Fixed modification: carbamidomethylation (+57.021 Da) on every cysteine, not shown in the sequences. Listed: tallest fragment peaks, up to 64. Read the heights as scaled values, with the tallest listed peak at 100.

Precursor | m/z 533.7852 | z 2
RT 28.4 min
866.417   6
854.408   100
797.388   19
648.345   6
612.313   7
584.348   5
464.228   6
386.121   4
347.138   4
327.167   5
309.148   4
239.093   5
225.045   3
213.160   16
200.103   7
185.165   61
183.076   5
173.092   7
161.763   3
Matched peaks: 173.092 y2, 327.167 y4, 612.313 y6, 797.388 y8, 854.408 y9, 213.160 b2, 185.165 a2
Peptide call: VLGGQERPGPG
ID confidence: high
Modified residues: none
Error: -0.8 ppm
Explained intensity: 79%
Bonds covered: 5 of 10
Source protein: AT-rich interactive domain-containing protein 3A (ARID3A, Q99856)
Location: 191-201
Protein's organism: Homo sapiens
Observed mass: 1065.556 Da
Order not fixed by the main ion series: V1-L2, G4-Q5, E6-R7, P8-G9, P10-G11

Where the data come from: The sample originates from Homo sapiens. Fragmentation = HCD.